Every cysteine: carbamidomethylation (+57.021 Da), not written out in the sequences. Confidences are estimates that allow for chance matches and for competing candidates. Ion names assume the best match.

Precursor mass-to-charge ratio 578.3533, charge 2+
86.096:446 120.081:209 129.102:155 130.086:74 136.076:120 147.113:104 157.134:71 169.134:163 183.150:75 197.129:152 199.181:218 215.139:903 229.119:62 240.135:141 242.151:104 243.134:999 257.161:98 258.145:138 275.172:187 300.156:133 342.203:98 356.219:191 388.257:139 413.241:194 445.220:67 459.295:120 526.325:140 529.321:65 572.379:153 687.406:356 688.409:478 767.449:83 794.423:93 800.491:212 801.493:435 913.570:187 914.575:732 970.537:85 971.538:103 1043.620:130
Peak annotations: 86.096 imm(L/I) | 129.102 y1-H2O | 130.086 y1-NH3 | 147.113 y1 | 215.139 a2 | 229.119 int. ID | 242.151 int. IQ | 243.134 b2 | 257.161 y2-H2O | 258.145 y2-NH3 | 275.172 y2 | 300.156 int. DLA | 342.203 int. LID | 356.219 b3 | 388.257 y3 | 413.241 int. IDLA | 459.295 y4 | 572.379 y5 | 687.406 y6 | 800.491 y7 | 913.570 y8
Proposed sequence: LELIDLAIQK
Assignment confidence: 0.99
Elemental formula: C53H94N12O16; Theoretical neutral mass: 1154.6911 Da; Intensity explained: 59%; Bonds covered: 8 of 9; Protein: Uncharacterized protein (KIW84_052904, A0A9D4WRB0); Residues: 7-16; Taxon: Pisum sativum; Stretches of unproven order: L1-E2

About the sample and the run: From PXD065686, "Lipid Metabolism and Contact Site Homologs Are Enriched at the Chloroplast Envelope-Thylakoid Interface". Organism(s): Lathyrus oleraceus. Sample details: material: chloroplast membrane fraction; extract: sucrose gradient membrane fraction, in-gel tryptic digest. The digesting enzyme was trypsin. Recorded on Orbitrap Eclipse.